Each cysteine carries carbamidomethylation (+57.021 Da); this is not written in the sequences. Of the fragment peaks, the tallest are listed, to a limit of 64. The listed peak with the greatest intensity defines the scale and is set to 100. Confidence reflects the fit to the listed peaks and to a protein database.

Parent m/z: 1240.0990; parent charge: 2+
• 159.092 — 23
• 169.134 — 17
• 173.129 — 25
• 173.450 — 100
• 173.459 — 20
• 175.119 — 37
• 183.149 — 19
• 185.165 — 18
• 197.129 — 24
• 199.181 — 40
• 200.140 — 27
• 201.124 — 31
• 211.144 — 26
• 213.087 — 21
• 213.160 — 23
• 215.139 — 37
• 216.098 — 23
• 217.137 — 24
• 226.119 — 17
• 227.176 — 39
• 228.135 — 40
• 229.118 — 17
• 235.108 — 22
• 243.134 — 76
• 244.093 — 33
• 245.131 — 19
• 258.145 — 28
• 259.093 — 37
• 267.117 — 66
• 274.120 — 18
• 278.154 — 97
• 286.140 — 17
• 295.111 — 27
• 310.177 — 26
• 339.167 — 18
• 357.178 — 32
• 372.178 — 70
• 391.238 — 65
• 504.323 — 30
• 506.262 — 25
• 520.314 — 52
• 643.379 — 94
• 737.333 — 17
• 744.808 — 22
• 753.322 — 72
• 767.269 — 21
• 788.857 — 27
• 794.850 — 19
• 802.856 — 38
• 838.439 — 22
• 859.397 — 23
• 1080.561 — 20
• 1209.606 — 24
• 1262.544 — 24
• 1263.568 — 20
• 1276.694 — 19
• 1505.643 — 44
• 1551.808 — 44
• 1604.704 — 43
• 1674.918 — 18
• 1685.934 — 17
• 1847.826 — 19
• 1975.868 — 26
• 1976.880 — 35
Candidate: MYEDNNPRLENEVLEEIIMK
Match confidence: fairly confident
Runners-up: n/a
PTMs: none | Elemental formula: C106H171N27O37S2 | Error: +2.6 ppm | Explained intensity: 36% | Protein: Enhanced serine sensitivity protein SseB (HMPREF0397_0422, D5RB37) | Location: 20-39 | Organism: Fusobacterium nucleatum | Order not shown by the fragments: M1-Y2, E3-N6, P7-E10, N11-E12, M19-K20
Fragment matches: y2 (278.15), y3 (391.24), y4 (504.32), b2 (295.11), b6 (767.27), b10 (1262.54), b12 (1505.64), b12 2+ (753.32), b13 (1604.70), b13 2+ (802.86), b14 2+ (859.40), b16 (1975.87), b12-NH3 2+ (744.81), a2 (267.12), internal LEN-H2O (339.17), internal LEN (357.18), internal LEE (372.18), b16 iso1 (1976.88)

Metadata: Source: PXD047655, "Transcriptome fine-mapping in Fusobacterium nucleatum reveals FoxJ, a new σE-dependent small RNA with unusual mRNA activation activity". The material is from Fusobacterium nucleatum subsp. nucleatum ATCC 23726. Sample details: strain: ATCC 23726; material: cells; genome: NZ_CP028109.1. Digested with trypsin. The peptide ions were fragmented by HCD; the mass spectrometer was Orbitrap Fusion.